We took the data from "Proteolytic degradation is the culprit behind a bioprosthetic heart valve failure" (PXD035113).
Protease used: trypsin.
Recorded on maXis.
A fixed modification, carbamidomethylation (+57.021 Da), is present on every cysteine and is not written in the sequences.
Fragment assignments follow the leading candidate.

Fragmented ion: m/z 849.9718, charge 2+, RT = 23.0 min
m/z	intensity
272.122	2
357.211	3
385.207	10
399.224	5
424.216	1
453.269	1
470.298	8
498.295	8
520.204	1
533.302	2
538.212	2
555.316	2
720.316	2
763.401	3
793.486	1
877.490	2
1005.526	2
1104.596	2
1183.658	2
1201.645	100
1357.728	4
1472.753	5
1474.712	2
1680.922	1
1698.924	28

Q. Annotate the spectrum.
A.
1201.645,y10
1698.924,parent
385.207,int(IDGV)
470.298,a5
498.295,b5
399.224,b4
1472.753,y13
1357.728,y12
763.401,y6
1005.526,y8
1104.596,y9
533.302,y4

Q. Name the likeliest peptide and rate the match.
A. IIDGVPVEITEKETR
Certainty: 99%

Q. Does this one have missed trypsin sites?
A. 1 altogether: after K12.